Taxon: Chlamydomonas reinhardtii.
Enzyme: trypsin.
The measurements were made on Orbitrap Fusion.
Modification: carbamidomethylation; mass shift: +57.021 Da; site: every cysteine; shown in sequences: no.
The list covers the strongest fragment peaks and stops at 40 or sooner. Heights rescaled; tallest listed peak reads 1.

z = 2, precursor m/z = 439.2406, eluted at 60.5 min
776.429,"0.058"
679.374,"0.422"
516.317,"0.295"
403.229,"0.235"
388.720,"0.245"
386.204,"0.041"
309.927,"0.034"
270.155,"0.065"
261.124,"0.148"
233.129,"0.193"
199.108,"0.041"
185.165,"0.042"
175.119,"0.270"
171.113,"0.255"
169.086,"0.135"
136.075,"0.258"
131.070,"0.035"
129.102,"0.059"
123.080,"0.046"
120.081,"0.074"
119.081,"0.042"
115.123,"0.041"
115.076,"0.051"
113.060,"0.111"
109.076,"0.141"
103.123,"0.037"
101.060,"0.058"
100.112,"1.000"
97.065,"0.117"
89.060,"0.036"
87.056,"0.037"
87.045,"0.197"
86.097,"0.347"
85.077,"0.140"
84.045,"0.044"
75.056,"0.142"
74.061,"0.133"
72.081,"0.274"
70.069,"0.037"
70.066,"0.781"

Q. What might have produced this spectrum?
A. TPYILDR
Conf.: 0.98

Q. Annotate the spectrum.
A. [(175.12, "y1"), (403.23, "y3"), (516.32, "y4"), (679.37, "y5"), (776.43, "y6"), (388.72, "y6++"), (199.11, "b2"), (386.20, "y3-NH3"), (74.06, "a1"), (171.11, "a2"), (233.13, "internal PY-CO"), (261.12, "internal PY"), (70.07, "immonium P"), (86.10, "immonium L/I"), (136.08, "immonium Y")]

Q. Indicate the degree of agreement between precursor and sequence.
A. Using the theoretical m/z of 439.2425, one obtains an error of -4.4 ppm.

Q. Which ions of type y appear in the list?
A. y1, y3, y4, y5 and y6.

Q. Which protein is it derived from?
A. PKD domain-containing protein (CHLRE_04g216774v5, A0A2K3DTA3), residues 208 to 214.